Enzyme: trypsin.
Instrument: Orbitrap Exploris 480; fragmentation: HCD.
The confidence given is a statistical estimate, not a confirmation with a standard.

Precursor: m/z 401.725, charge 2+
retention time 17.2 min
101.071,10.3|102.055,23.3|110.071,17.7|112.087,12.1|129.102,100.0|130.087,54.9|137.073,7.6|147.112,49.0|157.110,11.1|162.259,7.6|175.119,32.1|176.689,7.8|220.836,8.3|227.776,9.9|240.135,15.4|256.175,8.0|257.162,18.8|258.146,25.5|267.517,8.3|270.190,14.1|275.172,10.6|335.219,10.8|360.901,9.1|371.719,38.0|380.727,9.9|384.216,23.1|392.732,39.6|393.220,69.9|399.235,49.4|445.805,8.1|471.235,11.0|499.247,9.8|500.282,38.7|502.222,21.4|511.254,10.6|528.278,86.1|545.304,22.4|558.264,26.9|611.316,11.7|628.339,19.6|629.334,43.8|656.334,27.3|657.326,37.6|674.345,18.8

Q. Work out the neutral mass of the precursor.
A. Multiplying (m/z − 1.00728) by 2 gives a neutral mass of 801.435 Da.

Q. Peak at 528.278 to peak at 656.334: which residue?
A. The residue matching the gap of 128.056 is glutamine (Q), residue mass 128.059.

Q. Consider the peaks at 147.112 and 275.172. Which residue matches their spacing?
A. The spacing comes out at 128.060. That corresponds to glutamine (Q), residue mass 128.059.

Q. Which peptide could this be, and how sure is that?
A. KQDGVQK (90%)

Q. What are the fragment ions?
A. 147.11 is y1; 275.17 is y2; 674.35 is y6; 257.16 is b2; 528.28 is b5; 656.33 is b6; 129.10 is y1-H2O; 130.09 is y1-NH3; 258.15 is y2-NH3; 657.33 is y6-NH3; 240.14 is b2-NH3; 511.25 is b5-NH3; 500.28 is a5; 628.34 is a6; 101.07 is imm(Q)